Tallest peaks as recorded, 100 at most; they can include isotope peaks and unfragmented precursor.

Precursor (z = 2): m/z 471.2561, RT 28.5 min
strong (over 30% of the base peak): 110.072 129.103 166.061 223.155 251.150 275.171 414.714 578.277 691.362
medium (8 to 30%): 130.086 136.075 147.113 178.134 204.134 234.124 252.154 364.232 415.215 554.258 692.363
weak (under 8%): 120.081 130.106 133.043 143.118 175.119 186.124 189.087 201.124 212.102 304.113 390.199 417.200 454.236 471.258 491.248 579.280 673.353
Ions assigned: 251.150 (b(2)); 691.362 (y(7)); 275.171 (y(3)); 110.072 (immonium H); 129.103 (y(1)-H2O); 414.714 (y(8)++); 578.277 (y(6)); 223.155 (a(2)); 204.134 (y(2)); 147.113 (y(1)); 130.086 (y(1)-NH3); 364.232 (b(3)); 692.363 (y(7) iso1); 415.215 (y(8)++ iso1); 252.154 (b(2) iso1); 390.199 (y(4)); 579.280 (y(6) iso1); 491.248 (y(5)); 417.200 (int LSTD); 186.124 (y(2)-H2O); 304.113 (int STD); 201.124 (int LS); 471.258 (prec++); 189.087 (int ST); 673.353 (y(7)-H2O); 130.106 (y(1)-H2O iso1)
Candidate sequences:
* LHLSTDAGK - high
PTMs: none | Formula: C40H68N12O14 | Precursor mass error: -0.2 ppm | Explained intensity: 83% | Cleavages seen: 8 of 8 | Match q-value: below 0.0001 | Order taken from the database: none

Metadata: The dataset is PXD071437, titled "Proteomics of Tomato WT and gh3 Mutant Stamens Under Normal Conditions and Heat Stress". The analysed material came from Solanum lycopersicum. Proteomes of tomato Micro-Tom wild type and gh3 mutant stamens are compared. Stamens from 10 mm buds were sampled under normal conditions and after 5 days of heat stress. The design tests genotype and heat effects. The proteins underwent trypsin digestion. Spectra were acquired on Q Exactive.